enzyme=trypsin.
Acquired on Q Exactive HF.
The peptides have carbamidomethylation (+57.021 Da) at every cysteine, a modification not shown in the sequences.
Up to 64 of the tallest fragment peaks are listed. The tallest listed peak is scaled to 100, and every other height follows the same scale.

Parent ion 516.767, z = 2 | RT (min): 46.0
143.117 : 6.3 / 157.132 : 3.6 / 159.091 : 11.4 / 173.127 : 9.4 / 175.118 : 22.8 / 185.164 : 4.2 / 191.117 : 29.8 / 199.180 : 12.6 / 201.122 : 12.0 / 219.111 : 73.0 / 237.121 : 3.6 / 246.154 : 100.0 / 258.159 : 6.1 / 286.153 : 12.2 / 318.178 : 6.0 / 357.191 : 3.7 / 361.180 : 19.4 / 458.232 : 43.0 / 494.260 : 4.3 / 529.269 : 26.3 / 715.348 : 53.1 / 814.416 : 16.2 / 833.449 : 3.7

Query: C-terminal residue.
R, arginine.

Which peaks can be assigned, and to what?
m/z 175.118: y1 +R
m/z 246.154: y2 +A
m/z 361.180: y3 +N[+0.9840]
m/z 458.232: y4 +P
m/z 529.269: y5 +A
m/z 715.348: y6 +W
m/z 814.416: y7 +V
m/z 219.111: b2 +FA
m/z 318.178: b3 +V
m/z 191.117: a2
m/z 258.159: internal VW-CO
m/z 286.153: internal VW
m/z 357.191: internal AVW
m/z 159.091: imm. W

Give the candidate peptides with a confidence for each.
FAVWAPN[+0.9840]AR
Posterior probability: 99%
Alternative assignments: -

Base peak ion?
For m/z 246.154, the assignment is y2: the last 2 residues (AR), charge 1+.